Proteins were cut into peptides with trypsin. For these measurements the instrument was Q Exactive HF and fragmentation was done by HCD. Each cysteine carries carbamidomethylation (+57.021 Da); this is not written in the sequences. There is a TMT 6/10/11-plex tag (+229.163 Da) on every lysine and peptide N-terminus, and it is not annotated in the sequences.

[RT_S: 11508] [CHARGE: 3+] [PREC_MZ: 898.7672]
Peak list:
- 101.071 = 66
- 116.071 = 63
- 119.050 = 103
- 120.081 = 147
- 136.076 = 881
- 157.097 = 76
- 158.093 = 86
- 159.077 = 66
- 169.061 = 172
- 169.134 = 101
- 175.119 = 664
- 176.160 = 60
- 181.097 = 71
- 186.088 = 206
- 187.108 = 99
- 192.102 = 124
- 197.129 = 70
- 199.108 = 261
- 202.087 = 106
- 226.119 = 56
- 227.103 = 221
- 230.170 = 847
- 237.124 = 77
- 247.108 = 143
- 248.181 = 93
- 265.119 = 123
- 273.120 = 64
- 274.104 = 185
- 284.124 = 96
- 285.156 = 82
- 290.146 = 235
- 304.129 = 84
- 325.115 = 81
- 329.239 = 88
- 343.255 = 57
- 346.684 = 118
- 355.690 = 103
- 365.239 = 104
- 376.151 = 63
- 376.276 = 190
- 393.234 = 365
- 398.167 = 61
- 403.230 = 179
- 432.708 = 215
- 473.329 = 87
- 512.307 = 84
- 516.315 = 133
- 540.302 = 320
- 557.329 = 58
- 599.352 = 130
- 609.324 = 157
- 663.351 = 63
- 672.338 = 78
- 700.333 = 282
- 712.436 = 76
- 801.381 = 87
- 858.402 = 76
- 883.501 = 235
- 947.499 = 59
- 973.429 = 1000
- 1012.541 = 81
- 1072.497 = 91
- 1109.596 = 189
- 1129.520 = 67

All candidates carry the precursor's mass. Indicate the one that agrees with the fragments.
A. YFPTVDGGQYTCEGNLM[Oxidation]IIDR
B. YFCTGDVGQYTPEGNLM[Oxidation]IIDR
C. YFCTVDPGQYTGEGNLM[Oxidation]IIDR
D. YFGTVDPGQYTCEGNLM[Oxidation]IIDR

Select B (YFCTGDVGQYTPEGNLM[Oxidation]IIDR). b and y ions matched to peaks: 8 for A, 14 for B, 10 for C and 8 for D.

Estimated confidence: 0.99
Annotated peaks: b6 973.429, immonium Y 136.076, tag ion 230.170, y1 175.119, b1 393.234, b2 540.302, b3 700.333, internal TP 199.108, y8-CH4SO 883.501, y2 290.146, internal PE 227.103, internal GQ 186.088, y10-CH4SO 1109.596, internal TGD 274.104, y3 403.230, immonium F 120.081, internal YT-H2O 247.108, y4 516.315, y5-CH4SO 599.352, internal YT 265.119, a1 365.239, internal PEG 284.124, b7 1072.497, b4 801.381, y1-NH3 158.093, a2 512.307, internal VGQ 285.156, y9-CH4SO 1012.541, a3 672.338, internal YT-CO 237.124, y6-CH4SO 712.436, b5 858.402, internal VG 157.097, internal TP-H2O 181.097, b8 1129.520, immonium Q 101.071, internal TG 159.077, y2-NH3 273.120, y5 663.351, internal PEGN 398.167, y8 947.499